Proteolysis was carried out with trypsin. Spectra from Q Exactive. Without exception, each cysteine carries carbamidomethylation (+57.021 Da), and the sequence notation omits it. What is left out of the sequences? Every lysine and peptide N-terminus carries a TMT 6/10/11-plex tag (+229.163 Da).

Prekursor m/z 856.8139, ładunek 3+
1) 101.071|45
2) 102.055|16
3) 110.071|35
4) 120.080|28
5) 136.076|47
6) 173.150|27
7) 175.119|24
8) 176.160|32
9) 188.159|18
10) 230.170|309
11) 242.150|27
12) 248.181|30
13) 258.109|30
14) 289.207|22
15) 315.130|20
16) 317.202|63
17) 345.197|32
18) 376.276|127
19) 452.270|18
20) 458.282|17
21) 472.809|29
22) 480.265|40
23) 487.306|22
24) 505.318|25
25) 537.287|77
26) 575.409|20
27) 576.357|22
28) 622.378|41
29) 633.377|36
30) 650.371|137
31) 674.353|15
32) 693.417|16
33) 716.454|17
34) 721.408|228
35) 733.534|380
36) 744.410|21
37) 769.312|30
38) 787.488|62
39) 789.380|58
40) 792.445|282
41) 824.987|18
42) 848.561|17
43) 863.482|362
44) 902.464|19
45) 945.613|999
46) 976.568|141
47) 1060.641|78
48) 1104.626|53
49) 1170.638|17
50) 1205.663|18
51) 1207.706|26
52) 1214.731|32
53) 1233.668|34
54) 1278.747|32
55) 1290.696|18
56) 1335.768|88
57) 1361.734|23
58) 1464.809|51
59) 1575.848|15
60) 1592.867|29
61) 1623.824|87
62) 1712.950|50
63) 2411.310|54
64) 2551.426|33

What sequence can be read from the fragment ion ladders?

Precursor (3+) at m/z 856.8139: neutral mass 2567.420 Da.

Take water plus a proton (19.018) as the start and read the y series from the C-terminus:
y1 376.276: +357.258 = K(+229.16)
y2 733.534: +357.258 = K(+229.16)
y3 848.561: +115.027 = D
y4 945.613: +97.052 = P
y5 1060.641: +115.028 = D
y6 1207.706: +147.065 = F
y7 1278.747: +71.041 = A
y8 1335.768: +57.021 = G
y9 1464.809: +129.041 = E
y10 1592.867: +128.058 = Q
Beyond the last y ion, up to the whole peptide (MH+): 975.56 = a gap that this step does not resolve

b ladder (N-terminus first), start = proton (1.007):
b1 317.202: +316.195 = S with the terminal +229.16
b2 480.265: +163.063 = Y
b3 537.287: +57.022 = G
b4 650.371: +113.084 = L/I
b5 721.408: +71.037 = A
b6 792.445: +71.037 = A
b7 863.482: +71.037 = A
b8 976.568: +113.086 = L/I
b9 1104.626: +128.058 = Q
b10 1233.668: +129.042 = E
b11 1290.696: +57.028 = G
b12 1361.734: +71.038 = A
b14 1623.824: +262.090 = a gap that fits D + F, or M + M (order open)

SYGLAAAIQEGAFDPDKK, calculated mass 2567.420 Da, is the peptide that was matched. Note that the steps do not separate L from I.

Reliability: secure, 99%
Identified fragments: 101.071 [Imm-Q], 102.055 [Imm-E], 120.080 [Imm-F], 136.076 [Imm-Y], 230.170 [tag ion], 242.150 [int IQ], 258.109 [int QE], 289.207 [a1], 315.130 [int QEG], 317.202 [b1], 376.276 [y1], 452.270 [a2], 480.265 [b2], 537.287 [b3], 622.378 [a4], 650.371 [b4], 693.417 [a5], 721.408 [b5], 733.534 [y2], 792.445 [b6], 848.561 [y3], 863.482 [b7], 945.613 [y4], 976.568 [b8], 1060.641 [y5], 1104.626 [b9], 1207.706 [y6], 1233.668 [b10], 1278.747 [y7], 1290.696 [b11], 1335.768 [y8], 1361.734 [b12], 1464.809 [y9], 1575.848 [y10-17], 1592.867 [y10], 1623.824 [b14]